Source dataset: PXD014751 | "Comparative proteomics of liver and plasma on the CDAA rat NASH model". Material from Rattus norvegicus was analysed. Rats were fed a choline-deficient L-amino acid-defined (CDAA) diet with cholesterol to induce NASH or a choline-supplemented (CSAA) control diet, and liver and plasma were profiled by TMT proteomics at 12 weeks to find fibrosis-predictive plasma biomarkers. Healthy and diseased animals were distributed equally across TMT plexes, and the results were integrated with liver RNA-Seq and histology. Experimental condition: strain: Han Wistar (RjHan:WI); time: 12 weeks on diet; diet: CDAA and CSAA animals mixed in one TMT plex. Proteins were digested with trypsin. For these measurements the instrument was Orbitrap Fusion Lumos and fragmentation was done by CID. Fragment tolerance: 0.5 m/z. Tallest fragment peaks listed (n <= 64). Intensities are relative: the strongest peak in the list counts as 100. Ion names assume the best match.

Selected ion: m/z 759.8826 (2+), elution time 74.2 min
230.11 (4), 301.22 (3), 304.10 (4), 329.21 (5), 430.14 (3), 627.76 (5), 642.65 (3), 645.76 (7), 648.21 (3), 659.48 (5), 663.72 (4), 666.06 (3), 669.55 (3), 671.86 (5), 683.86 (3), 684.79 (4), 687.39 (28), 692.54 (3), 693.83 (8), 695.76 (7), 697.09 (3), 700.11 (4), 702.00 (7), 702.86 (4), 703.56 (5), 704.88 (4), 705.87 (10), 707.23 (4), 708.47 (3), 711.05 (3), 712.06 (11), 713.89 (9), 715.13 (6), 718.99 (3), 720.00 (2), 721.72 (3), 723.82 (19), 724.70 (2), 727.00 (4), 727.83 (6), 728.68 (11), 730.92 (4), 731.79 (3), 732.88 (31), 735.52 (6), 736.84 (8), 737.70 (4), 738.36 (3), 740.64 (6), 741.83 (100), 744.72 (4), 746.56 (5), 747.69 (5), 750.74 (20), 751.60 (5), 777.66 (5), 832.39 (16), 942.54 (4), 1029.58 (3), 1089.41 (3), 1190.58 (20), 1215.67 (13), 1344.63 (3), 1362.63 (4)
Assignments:
ion	m/z
y2	304.10
y8	832.39
y11	1190.58
b1	329.21
b4	687.39
b7	942.54
b8	1029.58
b10	1215.67
b11	1344.63
b4-H2O	669.55
a1	301.22
a4	659.48
precursor-H2O^2	750.74
Proposed peptide: (tmt)-VTQEPSASGEER [confident]
Modifications: a TMT 6/10/11-plex tag on the N-terminus; Mass error: -1.2 ppm; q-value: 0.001; Protein: Protein phosphatase 6, regulatory subunit 1 (Ppp6r1, A0ABK0LTU6); Position in protein: 88-99; Neutral mass: 1517.751 Da